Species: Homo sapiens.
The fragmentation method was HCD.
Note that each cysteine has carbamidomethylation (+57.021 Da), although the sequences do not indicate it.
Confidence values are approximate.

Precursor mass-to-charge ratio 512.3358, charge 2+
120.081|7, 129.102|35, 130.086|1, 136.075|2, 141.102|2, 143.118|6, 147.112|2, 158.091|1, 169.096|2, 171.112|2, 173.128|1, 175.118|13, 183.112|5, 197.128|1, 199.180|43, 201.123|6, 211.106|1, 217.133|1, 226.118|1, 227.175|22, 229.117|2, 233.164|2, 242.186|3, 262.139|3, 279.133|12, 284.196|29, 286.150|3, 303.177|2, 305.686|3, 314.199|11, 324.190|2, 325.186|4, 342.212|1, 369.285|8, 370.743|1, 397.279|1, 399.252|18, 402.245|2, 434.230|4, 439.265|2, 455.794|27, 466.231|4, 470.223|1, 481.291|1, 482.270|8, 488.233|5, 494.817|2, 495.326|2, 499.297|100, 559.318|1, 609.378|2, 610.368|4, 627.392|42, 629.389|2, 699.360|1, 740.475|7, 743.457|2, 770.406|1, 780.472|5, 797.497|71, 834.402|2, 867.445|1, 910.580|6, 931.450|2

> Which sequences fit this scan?
ILGIKPVQR (confidence 99%)

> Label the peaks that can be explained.
143.118 is internal LG-CO, 158.091 is y1-NH3, 171.112 is internal LG, 175.118 is y1, 197.128 is internal PV, 199.180 is a2, 227.175 is b2, 242.186 is internal IK, 284.196 is b3, 286.150 is y2-NH3, 303.177 is y2, 305.686 is y5-NH3 2+, 314.199 is y5 2+, 325.186 is internal PVQ, 369.285 is a4, 370.743 is y6 2+, 397.279 is b4, 399.252 is y7 2+, 402.245 is y3, 455.794 is y8 2+, 482.270 is y4-NH3, 499.297 is y4, 610.368 is y5-NH3, 627.392 is y5, 740.475 is y6, 780.472 is y7-NH3, 797.497 is y7, 910.580 is y8

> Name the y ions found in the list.
y1, y2, y3, y4, y5, y6, y7 and y8.

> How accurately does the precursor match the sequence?
m/z (calc) = 512.3373; error = -2.9 ppm.

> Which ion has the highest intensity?
At m/z 499.297: y4, corresponding to the last 4 residues (PVQR), charge 1+.

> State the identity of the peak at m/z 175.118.
The ion y1 gives the peak at m/z 175.118; it corresponds to the last residue (R), charge 1+.